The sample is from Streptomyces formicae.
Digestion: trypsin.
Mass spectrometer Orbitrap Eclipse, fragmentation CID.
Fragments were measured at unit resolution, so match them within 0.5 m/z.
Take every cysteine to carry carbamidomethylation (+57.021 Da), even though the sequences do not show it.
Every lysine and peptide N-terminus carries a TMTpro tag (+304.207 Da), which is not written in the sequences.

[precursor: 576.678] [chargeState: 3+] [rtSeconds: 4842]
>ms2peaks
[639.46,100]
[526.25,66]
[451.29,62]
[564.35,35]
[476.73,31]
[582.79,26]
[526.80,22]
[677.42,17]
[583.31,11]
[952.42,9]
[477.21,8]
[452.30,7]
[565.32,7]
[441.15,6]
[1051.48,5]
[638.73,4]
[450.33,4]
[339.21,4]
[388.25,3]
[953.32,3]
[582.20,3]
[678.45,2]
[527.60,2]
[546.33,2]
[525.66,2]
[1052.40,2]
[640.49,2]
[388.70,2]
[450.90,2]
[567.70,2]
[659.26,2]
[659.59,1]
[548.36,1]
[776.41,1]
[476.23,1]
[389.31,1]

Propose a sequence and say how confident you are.
FDENAAVILK (prob. 0.99)

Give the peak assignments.
339.21 → y_3++
441.15 → b_5++
451.29 → y_1
476.73 → b_6++
526.25 → b_7++
546.33 → y_2-H2O
564.35 → y_2
565.32 → y_2 isotope
582.79 → b_8++
638.73 → y_9++
639.46 → b_9++
677.42 → y_3
678.45 → y_3 isotope
952.42 → b_6
953.32 → b_6 isotope
1051.48 → b_7
1052.40 → b_7 isotope

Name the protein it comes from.
Large ribosomal subunit protein uL14 (rplN, A0ABY3WDW2), residues 79 to 88.